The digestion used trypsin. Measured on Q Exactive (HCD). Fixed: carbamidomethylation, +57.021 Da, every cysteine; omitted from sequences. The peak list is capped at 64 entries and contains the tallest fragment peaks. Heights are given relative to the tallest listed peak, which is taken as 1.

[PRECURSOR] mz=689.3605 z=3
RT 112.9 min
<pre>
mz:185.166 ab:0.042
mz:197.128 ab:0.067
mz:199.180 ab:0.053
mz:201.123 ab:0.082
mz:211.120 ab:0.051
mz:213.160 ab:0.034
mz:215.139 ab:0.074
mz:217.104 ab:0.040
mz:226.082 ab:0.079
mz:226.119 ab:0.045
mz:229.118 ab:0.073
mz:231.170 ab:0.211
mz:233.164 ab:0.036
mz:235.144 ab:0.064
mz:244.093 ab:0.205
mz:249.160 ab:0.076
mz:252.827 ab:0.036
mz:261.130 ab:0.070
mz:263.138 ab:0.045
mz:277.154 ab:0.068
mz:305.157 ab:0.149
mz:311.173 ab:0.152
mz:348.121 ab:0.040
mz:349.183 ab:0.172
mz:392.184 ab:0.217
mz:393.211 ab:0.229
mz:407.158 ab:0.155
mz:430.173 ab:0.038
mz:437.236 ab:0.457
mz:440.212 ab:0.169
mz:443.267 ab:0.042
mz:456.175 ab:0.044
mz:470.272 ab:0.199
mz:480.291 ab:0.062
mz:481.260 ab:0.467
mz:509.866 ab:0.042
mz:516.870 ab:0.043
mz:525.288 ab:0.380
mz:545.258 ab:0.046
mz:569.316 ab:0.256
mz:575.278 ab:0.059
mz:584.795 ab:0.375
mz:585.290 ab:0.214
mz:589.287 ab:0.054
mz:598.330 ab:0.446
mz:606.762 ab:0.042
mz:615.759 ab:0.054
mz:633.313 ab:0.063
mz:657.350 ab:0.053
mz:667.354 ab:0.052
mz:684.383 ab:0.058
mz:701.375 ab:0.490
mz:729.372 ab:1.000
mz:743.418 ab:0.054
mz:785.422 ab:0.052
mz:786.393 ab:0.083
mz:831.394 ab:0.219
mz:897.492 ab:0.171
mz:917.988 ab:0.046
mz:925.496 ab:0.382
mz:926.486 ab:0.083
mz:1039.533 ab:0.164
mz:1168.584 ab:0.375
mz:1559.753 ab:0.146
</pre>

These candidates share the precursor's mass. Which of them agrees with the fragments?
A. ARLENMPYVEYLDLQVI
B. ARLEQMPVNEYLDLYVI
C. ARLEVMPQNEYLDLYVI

B, ARLEQMPVNEYLDLYVI. The b and y ions that match come to 2 for A, 9 for B and 7 for C.

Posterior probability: 0.99
Annotation: 211.12 [b2-NH3+], 213.16 [y2-H2O+], 231.17 [y2+], 311.17 [int(PVN)], 392.18 [int(YLD)], 407.16 [int(NEY)], 440.21 [int(PVNE)], 470.27 [b4+], 584.80 [b10++], 598.33 [b5+], 701.38 [a6+], 729.37 [b6+], 897.49 [a8+], 925.50 [b8+], 1039.53 [b9+], 1168.58 [b10+], 1559.75 [b13+]